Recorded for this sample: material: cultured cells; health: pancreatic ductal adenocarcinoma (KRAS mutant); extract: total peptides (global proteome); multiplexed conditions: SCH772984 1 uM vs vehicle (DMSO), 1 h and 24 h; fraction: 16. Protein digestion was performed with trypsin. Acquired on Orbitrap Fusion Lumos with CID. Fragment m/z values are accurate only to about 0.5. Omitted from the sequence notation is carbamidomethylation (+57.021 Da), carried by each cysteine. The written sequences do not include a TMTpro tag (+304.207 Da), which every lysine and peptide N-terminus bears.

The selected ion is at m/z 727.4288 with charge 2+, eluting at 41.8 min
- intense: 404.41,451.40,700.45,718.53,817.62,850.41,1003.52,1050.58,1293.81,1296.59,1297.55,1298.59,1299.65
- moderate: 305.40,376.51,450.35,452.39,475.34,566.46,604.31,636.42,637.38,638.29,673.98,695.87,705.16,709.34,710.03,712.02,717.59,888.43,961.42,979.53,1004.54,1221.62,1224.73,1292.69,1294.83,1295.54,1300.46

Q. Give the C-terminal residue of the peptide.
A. Lysine (K).

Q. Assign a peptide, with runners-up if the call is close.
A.
1. VAENVADK - 99%

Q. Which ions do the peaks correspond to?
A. 451.40 (y1), 566.46 (y2), 637.38 (y3), 850.41 (y5), 979.53 (y6), 1050.58 (y7), 404.41 (b1), 475.34 (b2), 604.31 (b3), 817.62 (b5), 888.43 (b6), 1003.52 (b7), 961.42 (y6-18), 700.45 (b4-18), 376.51 (a1), 718.53 (precursor-18(2+)), 452.39 (y1 iso1), 638.29 (y3 iso1), 1004.54 (b7 iso1)

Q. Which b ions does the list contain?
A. b1, b2, b3, b5, b6 and b7.

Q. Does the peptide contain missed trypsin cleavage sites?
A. None present.

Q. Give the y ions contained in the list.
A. y1, y2, y3, y5, y6 and y7.

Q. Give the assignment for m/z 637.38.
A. m/z 637.38 is due to y3, that is, the last 3 residues (ADK), charge 1+.